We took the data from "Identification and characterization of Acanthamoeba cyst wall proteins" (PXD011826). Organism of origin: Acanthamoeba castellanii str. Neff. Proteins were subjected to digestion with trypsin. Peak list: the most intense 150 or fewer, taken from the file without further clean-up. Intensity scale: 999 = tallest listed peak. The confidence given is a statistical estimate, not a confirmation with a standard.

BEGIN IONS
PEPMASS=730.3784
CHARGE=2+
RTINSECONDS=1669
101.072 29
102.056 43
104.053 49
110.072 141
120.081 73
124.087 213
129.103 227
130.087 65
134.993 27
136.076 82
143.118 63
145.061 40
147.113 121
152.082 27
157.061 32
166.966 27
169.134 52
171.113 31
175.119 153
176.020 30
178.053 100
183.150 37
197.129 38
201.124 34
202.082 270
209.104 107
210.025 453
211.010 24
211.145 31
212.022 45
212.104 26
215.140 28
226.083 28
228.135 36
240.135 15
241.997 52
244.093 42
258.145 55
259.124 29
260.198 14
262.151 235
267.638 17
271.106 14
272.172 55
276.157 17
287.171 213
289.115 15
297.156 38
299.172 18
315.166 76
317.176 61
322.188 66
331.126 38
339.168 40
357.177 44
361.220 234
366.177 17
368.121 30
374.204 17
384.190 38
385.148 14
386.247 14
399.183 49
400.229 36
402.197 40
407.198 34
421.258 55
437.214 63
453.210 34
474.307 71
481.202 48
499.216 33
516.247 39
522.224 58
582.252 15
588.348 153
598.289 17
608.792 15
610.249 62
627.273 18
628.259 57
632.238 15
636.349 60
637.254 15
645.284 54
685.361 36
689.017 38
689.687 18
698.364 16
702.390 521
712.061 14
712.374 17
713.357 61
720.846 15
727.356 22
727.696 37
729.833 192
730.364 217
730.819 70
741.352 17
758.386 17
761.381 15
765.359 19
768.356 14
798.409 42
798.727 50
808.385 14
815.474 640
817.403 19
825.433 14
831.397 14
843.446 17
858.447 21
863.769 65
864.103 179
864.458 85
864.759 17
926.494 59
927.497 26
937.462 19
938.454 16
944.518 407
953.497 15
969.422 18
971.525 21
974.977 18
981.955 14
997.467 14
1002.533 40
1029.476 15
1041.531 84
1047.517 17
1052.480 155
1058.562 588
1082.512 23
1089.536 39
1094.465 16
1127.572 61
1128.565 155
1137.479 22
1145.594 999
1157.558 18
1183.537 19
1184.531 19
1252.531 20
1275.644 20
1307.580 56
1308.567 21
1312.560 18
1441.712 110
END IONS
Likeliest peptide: SGGLSNELNNIVSR
ID confidence: 0.99
Lower-ranked matches: none
Modified residues: none; Molecular formula: C59H102N20O23; Calculated monoisotopic mass: 1458.7427 Da; Mass error: -0.3 ppm; Intensity explained: 52%; Bond coverage: 12 of 13; Taxon: Acanthamoeba castellanii; Measured neutral mass: 1458.742 Da; Order not shown by the fragments: S1-G2
Ion assignments:
1145.594  y10
815.474  y7
1058.562  y9
702.390  y6
944.518  y8
202.082  b3
262.151  y2
361.220  y3
287.171  a4
1128.565  y10-NH3
588.348  y5
175.119  y1
1041.531  y9-NH3
315.166  b4
474.307  y4
143.118  int(GL-CO)
1127.572  y10-H2O
628.259  b7-NH3
258.145  int(GLS)
645.284  b7
357.177  int(NEL)
102.056  imm E
244.093  int(NE)
145.061  b2
402.197  b5
339.168  int(NEL-H2O)
516.247  b6
331.126  int(SNE)
384.190  b5-H2O
297.156  b4-H2O
685.361  y6-NH3
228.135  int(LN)
201.124  int(LS)
499.216  b6-NH3
171.113  int(GL)
226.083  int(NE-H2O)
1082.512  b11-NH3
627.273  b7-H2O
969.422  b10-NH3
374.204  a5
240.135  int(GLS-H2O)